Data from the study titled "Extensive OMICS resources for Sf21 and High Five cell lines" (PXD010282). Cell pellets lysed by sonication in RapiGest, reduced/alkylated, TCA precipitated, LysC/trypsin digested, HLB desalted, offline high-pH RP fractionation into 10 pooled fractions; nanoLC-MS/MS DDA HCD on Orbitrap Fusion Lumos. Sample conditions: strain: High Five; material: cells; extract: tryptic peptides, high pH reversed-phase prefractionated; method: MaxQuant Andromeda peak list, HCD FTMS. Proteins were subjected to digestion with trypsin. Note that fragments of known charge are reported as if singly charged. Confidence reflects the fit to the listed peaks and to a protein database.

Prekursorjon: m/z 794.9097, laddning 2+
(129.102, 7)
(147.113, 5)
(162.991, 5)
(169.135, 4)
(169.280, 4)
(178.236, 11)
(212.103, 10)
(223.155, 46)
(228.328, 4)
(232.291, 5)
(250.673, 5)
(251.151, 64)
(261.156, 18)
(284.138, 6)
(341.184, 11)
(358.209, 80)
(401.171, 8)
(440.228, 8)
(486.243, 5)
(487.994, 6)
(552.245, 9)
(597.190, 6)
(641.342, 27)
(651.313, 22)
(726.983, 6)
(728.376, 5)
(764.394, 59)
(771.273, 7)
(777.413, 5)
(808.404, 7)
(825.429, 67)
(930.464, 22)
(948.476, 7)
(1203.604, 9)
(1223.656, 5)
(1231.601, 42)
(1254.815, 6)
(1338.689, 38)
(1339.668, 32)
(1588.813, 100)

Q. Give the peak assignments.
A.
ion	m/z
y1	147.113
y2	261.156
y3	358.209
y5	641.342
y6	728.376
y7	825.429
y11	1223.656
y12	1338.689
b2	251.151
b5	552.245
b6	651.313
b7	764.394
b9	948.476
b11	1231.601
y1-H2O	129.102
y3-NH3	341.184
y7-NH3	808.404
b9-H2O	930.464
a2	223.155
parent	1588.813
int PN	212.103
int PW	284.138
int N[+0.9840]GEV	401.171

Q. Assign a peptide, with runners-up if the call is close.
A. HLN[+0.9840]GEVIPSPWPNK
Confidence: 98%
Not ruled out: none in contention